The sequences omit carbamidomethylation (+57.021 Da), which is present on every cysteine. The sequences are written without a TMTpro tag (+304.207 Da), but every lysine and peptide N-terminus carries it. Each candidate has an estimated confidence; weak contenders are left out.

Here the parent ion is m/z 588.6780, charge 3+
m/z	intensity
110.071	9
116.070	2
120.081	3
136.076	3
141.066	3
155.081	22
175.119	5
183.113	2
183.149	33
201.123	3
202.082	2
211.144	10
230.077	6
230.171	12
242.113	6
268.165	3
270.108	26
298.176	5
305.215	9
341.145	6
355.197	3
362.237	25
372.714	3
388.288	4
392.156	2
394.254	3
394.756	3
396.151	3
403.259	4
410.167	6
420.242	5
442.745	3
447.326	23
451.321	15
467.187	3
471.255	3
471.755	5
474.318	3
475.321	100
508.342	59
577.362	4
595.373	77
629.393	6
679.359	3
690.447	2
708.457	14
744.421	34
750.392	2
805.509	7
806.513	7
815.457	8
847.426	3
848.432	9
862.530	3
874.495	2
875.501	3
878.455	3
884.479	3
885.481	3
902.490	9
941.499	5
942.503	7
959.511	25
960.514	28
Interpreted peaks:
451.32,y1 +K
508.34,y2 +G
595.37,y3 +S
708.46,y4 +L
805.51,y5 +P
403.26,y5^2
862.53,y6 +G
362.24,b1 +G
475.32,b2 +I
629.39,b4 +PG
744.42,b5 +D
815.46,b6 +A
902.49,b7 +S
959.51,b8 +G
577.36,y3-18
690.45,y4-18
394.25,y5-18^2
884.48,b7-18
941.50,b8-18
447.33,a2
874.50,a7
155.08,int(PG)
183.11,int(LS-18)
183.15,int(IP-28)
201.12,int(LS)
211.14,int(IP)
242.11,int(SGP)
268.17,int(IPG)
270.11,int(PGD)
298.18,int(PLS)
341.15,int(PGDA)
355.20,int(SGPL)
305.22,whole tag
806.51,y5 iso1
885.48,b7-18 iso1
960.51,b8 iso1
Call: GIPGDASGPLSGK [very high, 99%]
Formula: C65[13C]14H132N16[15N]4O24
Monoisotopic mass: 1763.0074 Da
Precursor mass error: +2.7 ppm
Explained intensity: 83%
Bond coverage: 11 of 12
Source protein: Cytoplasmic dynein 2 heavy chain 1 (DYNC2H1, Q8NCM8)
Residues: 465-477
Taxon: Homo sapiens
Order not fixed by the main ion series: P3-G4

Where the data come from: Sampled organism(s): Homo sapiens. Conditions of this sample: material: cells. Digestion was done with trypsin. Method used for fragmentation: HCD.